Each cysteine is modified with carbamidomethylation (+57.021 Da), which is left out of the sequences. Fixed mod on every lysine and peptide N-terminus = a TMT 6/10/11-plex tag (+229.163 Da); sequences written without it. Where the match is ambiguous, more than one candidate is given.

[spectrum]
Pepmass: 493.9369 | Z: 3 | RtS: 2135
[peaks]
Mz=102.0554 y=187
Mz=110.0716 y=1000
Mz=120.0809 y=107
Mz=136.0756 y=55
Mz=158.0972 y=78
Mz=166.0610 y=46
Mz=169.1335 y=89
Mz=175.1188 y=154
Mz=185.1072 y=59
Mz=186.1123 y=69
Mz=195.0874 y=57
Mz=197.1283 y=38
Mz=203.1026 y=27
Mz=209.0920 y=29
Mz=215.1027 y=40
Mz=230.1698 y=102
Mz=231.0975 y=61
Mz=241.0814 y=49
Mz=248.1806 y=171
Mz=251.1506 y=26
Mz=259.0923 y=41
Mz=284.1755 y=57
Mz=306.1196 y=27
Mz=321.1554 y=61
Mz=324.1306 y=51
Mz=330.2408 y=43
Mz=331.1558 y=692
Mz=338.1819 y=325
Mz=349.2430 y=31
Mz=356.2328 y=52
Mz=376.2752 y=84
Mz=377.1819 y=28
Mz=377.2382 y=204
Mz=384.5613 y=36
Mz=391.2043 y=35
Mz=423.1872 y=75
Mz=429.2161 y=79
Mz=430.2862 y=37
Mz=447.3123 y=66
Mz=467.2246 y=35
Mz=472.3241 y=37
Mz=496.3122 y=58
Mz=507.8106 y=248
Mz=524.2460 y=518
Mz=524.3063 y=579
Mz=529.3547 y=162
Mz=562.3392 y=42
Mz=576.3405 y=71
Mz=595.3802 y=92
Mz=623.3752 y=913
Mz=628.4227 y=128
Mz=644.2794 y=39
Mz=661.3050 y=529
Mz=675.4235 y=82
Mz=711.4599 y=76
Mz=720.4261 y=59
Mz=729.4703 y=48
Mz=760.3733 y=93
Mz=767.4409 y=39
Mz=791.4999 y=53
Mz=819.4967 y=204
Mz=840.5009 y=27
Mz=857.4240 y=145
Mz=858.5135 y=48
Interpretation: FFVPVHGEYR
Conf.: 99%
Elemental formula: C69[13C]4H103N16[15N]O16
Calculated monoisotopic mass: 1478.7873 Da
Mass error: +1.0 ppm
Bond coverage: 9 of 9
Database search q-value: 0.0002
Species: Oceanidesulfovibrio marinus
Observed mass: 1478.789 Da
Matched peaks:
ion	m/z
y1+	175.1188
y2+	338.1819
y3+	467.2246
y4+	524.2460
y5+	661.3050
y5++	331.1558
y6+	760.3733
y7+	857.4240
y7++	429.2161
b1+	377.2382
b2+	524.3063
b3+	623.3752
b4+	720.4261
b5+	819.4967
y2-NH3+	321.1554
y5-NH3+	644.2794
a1+	349.2430
a2+	496.3122
a3+	595.3802
a5+	791.4999
int. VP-CO	169.1335
int. HG	195.0874
int. VP	197.1283
int. HGE-H2O	306.1196
int. HGE	324.1306
imm. E	102.0554
imm. H	110.0716
imm. F	120.0809
imm. Y	136.0756
intact tag	230.1698

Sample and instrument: This sample is of Oceanidesulfovibrio marinus origin. Sample details: run type: fraction series; strain: CS1; material: cells. Cleavage enzyme: trypsin. Setup: Q Exactive Plus, HCD.